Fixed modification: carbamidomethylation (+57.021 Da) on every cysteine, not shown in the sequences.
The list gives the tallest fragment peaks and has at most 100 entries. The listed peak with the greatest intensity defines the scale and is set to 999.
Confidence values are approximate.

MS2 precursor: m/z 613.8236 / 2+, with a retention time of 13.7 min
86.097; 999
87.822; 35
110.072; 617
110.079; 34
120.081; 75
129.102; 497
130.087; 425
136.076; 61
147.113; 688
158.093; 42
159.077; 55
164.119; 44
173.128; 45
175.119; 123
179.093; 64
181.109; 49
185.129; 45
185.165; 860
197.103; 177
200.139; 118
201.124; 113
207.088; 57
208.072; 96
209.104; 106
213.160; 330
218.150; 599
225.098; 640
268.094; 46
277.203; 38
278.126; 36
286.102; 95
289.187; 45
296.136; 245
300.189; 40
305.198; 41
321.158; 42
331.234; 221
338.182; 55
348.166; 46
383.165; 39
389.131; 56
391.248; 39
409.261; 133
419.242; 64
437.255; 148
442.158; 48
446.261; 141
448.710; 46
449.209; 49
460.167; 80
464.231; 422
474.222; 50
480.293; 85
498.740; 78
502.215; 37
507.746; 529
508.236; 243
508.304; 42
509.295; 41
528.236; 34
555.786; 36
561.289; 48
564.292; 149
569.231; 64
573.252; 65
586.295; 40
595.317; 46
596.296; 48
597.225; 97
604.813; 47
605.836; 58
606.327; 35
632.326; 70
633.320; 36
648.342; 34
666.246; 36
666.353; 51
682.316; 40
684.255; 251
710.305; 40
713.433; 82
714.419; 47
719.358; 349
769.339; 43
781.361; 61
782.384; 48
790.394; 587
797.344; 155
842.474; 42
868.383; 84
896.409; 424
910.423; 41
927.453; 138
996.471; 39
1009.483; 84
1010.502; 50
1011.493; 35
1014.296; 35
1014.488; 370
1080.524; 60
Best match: VISHASADDIAK
Reliability: 99%
Formula: C52H87N15O19
Mass error: +1.9 ppm
Cleavages seen: 11 of 11
Measured neutral mass: 1225.633 Da
Stretches of unproven order: none
Fragment matches:
y(1): 147.113
y(2): 218.150
y(3): 331.234
y(4): 446.261
y(5): 561.289
y(6): 632.326
y(7): 719.358
y(8): 790.394
y(9): 927.453
y(9) 2+: 464.231
y(10): 1014.488
y(10) 2+: 507.746
y(11) 2+: 564.292
b(2): 213.160
b(3): 300.189
b(4): 437.255
b(6): 595.317
b(7): 666.353
b(9): 896.409
b(9) 2+: 448.710
b(11): 1080.524
y(1)-H2O: 129.102
y(1)-NH3: 130.087
y(2)-H2O: 200.139
y(2)-NH3: 201.124
y(9)-NH3: 910.423
y(10)-H2O: 996.471
y(10)-H2O 2+: 498.740
b(4)-H2O: 419.242
b(7)-H2O: 648.342
a(2): 185.165
p-H2O 2+: 604.813
internal-AS: 159.077
internal-HA-CO: 181.109
internal-IA: 185.129
internal-SH-CO: 197.103
internal-SH-H2O: 207.088
internal-HA: 209.104
internal-SH: 225.098
internal-SHA-H2O: 278.126
internal-SHA: 296.136
internal-ISH: 338.182
internal-SHAS: 383.165
internal-SADD: 389.131
L/I immonium: 86.097
H immonium: 110.072
b(9) 2+ isotope: 449.209

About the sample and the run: The protease used was trypsin. MS2 fragmentation method: HCD.